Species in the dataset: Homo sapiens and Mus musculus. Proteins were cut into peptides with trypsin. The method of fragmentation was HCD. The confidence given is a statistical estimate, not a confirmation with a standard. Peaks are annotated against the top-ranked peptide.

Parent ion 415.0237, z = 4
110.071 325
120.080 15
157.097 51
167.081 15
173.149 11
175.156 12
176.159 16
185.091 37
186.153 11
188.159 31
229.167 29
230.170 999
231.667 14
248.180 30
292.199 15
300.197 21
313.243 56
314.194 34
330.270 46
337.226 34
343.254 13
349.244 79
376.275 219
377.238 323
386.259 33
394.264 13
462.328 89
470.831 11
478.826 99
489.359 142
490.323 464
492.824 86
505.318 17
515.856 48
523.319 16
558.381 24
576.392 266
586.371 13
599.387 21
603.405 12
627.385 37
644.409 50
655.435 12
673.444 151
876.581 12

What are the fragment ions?
110.071 imm. H | 120.080 imm. F | 157.097 int PS-CO | 167.081 int PS-H2O | 185.091 int PS | 230.170 whole tag | 314.194 b3++ | 337.226 y4++ | 349.244 a1 | 376.275 y1 | 377.238 b1 | 462.328 a2 | 489.359 y2 | 490.323 b2 | 492.824 b4++ | 515.856 y5++ | 558.381 y3-H2O | 576.392 y3 | 599.387 a3 | 627.385 b3 | 655.435 y4-H2O | 673.444 y4

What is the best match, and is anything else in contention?
#1 [+229.1629]-FIHK[+229.1629]PSLK[+229.1629] | 0.99